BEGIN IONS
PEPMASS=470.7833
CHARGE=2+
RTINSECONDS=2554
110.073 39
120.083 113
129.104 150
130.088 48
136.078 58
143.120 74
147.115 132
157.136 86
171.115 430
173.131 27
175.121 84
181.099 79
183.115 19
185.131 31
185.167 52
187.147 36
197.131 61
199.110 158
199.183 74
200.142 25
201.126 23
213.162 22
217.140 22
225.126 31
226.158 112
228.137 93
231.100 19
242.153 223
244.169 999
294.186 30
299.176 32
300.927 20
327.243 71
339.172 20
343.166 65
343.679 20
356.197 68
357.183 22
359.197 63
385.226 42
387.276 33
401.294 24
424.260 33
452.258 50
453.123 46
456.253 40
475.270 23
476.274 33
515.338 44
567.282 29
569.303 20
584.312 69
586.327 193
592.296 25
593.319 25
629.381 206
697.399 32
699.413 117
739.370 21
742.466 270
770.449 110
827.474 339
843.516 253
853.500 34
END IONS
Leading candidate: LGAINIDPK - 0.99
Modified residues: none
Elemental formula: C42H73N11O13
Calculated monoisotopic mass: 939.5389 Da
Intensity explained: 60%
Backbone bonds with an ion: 7 of 8
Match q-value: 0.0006
Organism: Leuconostoc gelidum
Neutral mass: 939.552 Da
Peak labels: y1 at 147.115, y2 at 244.169, y3 at 359.197, y5 at 586.327, y6 at 699.413, y7 at 770.449, y8 at 827.474, b2 at 171.115, b3 at 242.153, b7 at 697.399, y1-H2O at 129.104, y1-NH3 at 130.088, y2-H2O at 226.158, y5-NH3 at 569.303, b5-NH3 at 452.258, a2 at 143.120, internal AI-CO at 157.136, internal AI at 185.131, internal IN-CO at 200.142, internal IN at 228.137, internal AIN at 299.176, internal NID at 343.166, internal GAIN at 356.197, internal INID at 456.253
Further peaks fit a co-eluting peptide: PTINQLVR, charge 2, m/z 470.79; its peaks: y1 at 175.121, b2 at 199.110, y3 at 387.276, y4 at 515.338, y5 at 629.381, y6 at 742.466, y7 at 843.516

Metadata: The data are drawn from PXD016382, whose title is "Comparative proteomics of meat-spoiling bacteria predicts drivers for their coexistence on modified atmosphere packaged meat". Five meat-spoiling bacteria (Brochothrix thermosphacta and four lactic acid bacteria of the genera Carnobacterium and Leuconostoc) were grown in a meat simulation medium under constant aeration with air, 100% N2, 30% CO2/70% O2 or 30% CO2/70% N2. The study asks how oxygen and carbon dioxide reshape each species' proteome, using label-free quantitative proteomics of exponential-phase cells from triplicate cultures. Sample details: material: bacterial cells; medium: meat simulation medium; time: exponential growth phase. Proteolytic enzyme: trypsin. These are HCD spectra acquired on Q Exactive HF-X.